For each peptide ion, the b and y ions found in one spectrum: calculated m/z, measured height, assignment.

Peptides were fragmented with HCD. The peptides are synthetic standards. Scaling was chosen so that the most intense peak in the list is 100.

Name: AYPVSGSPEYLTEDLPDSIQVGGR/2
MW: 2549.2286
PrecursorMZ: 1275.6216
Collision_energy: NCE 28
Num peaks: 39
175.119 3 y1
232.140 4 y2
235.108 7 b2
289.162 34 y3
332.160 18 b3
388.230 15 y4
431.229 7 b4
516.289 28 y5
518.261 8 b5
575.282 6 b6
629.373 6 y6
662.314 25 b7
716.405 18 y7
759.367 1 b8
831.432 3 y8
831.920 1 y15^2+
888.410 4 b9
928.485 77 y9
944.968 16 y17^2+
988.484 3 y18^2+
1016.995 2 y19^2+
1041.569 25 y10
1051.473 8 b10
1060.511 5 y20^2+
1156.596 17 y11
1158.571 100 y22^2+
1164.557 7 b11
1240.103 4 y23^2+
1265.605 3 b12
1285.638 13 y12
1386.686 31 y13
1394.647 2 b13
1499.770 17 y14
1509.674 3 b14
1622.758 5 b15
1662.833 8 y15
1791.876 2 y16
1888.929 28 y17
1975.961 3 y18

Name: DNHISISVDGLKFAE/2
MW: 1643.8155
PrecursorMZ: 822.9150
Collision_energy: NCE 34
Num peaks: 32
148.060 5 y1
219.098 2 y2
230.077 1 b2
366.166 5 y3
367.136 100 b3
433.722 1 b8^2+
480.220 34 b4
491.235 1 b9^2+
494.261 21 y4
519.746 1 b10^2+
567.252 14 b5
576.288 1 b11^2+
607.345 2 y5
640.336 1 b12^2+
664.366 8 y6
680.336 5 b6
708.380 5 y13^2+
713.870 8 b13^2+
749.388 8 b14^2+
765.402 2 y14^2+
767.368 4 b7
779.393 5 y7
866.437 2 b8
878.462 2 y8
965.494 8 y9
981.464 4 b9
1038.485 9 b10
1078.578 2 y10
1151.569 10 b11
1165.610 13 y11
1278.694 4 y12
1279.664 2 b12

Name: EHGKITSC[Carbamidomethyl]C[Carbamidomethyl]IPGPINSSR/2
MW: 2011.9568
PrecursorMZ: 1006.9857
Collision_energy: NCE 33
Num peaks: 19
175.119 3 y1
267.109 29 b2
324.130 5 b3
452.225 9 b4
463.226 4 y4
565.309 15 b5
666.357 5 b6
673.363 10 y6
730.384 5 y7
827.437 100 y8
873.935 16 y16^2+
940.521 8 y9
942.464 10 y17^2+
1100.552 10 y10
1186.534 13 b10
1260.582 8 y11
1347.614 13 y12
1448.662 28 y13
1561.746 9 y14

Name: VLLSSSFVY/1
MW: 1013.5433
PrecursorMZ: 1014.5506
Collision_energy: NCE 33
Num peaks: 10
182.081 2 y1
213.160 100 b2
281.150 15 y2
326.244 36 b3
413.276 29 b4
500.308 6 b5
587.340 9 b6
734.408 14 b7
802.398 1 y7
833.477 3 b8

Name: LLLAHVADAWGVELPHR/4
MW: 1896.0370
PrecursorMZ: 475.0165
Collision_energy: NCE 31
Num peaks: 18
175.119 16 y1
205.119 17 y3^2+
227.175 15 b2
261.661 9 y4^2+
312.178 7 y2
375.716 7 y6^2+
404.227 9 y7^2+
409.231 100 y3
496.257 3 y13^3+
497.267 4 y8^2+
522.315 34 y4
574.317 9 b11^2+
651.357 76 y5
807.447 42 y7
833.488 5 b8
904.525 11 b9
993.526 5 y8
1147.626 9 b11

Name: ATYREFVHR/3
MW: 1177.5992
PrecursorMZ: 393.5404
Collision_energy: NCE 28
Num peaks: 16
156.593 3 y2^2+
173.092 6 b2
175.119 15 y1
206.127 2 y3^2+
279.661 1 y4^2+
312.178 18 y2
411.246 10 y3
422.233 7 y6^2+
492.257 1 b4
503.764 97 y7^2+
554.288 100 y8^2+
558.315 3 y4
621.299 5 b5
687.357 3 y5
768.367 8 b6
867.436 1 b7

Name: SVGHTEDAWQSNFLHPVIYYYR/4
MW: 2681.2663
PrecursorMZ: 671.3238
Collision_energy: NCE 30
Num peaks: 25
175.119 7 y1
187.108 3 b2
338.182 2 y2
381.188 6 b4
399.175 1 b8^2+
482.236 4 b5
487.261 9 y7^2+
492.215 11 b9^2+
501.246 6 y3
555.790 19 y8^2+
612.332 2 y9^2+
664.309 15 y4
685.866 9 y10^2+
726.305 19 b7
742.888 14 y11^2+
777.393 14 y5
786.404 82 y12^2+
797.342 91 b8
850.433 32 y13^2+
876.461 6 y6
943.473 5 y14^2+
973.514 100 y7
983.422 21 b9
1110.573 27 y8
1223.657 5 y9

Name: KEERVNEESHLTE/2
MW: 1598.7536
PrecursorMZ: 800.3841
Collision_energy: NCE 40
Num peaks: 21
148.060 14 y1
249.108 37 y2
258.145 3 b2
362.192 4 y3
378.704 2 b6^2+
387.187 4 b3
443.225 6 b7^2+
499.251 14 y4
507.746 14 b8^2+
543.289 16 b4
551.262 24 b9^2+
619.792 100 b10^2+
642.357 5 b5
676.334 24 b11^2+
715.326 6 y6
726.857 5 b12^2+
756.400 10 b6
885.442 29 b7
1014.485 62 b8
1101.517 79 b9
1238.576 17 b10

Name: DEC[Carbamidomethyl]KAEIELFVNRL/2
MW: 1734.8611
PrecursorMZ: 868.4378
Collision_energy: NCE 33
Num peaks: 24
132.102 1 y1
245.077 31 b2
288.203 7 y2
402.246 24 y3
405.107 53 b3
501.314 27 y4
533.202 10 b4
604.240 39 b5
648.383 46 y5
666.388 24 y11^2+
733.282 27 b6
746.403 19 y12^2+
761.467 46 y6
802.891 5 b13^2+
810.924 5 y13^2+
846.366 8 b7
890.509 73 y7
975.409 4 b8
1003.594 61 y8
1088.493 3 b9
1132.636 67 y9
1203.673 100 y10
1235.561 2 b10
1331.768 11 y11

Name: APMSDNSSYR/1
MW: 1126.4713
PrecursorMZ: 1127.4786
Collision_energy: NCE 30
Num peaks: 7
175.119 23 y1
338.182 7 y2
502.197 7 b5
616.240 6 b6
626.289 100 y5
703.272 6 b7
828.348 6 y7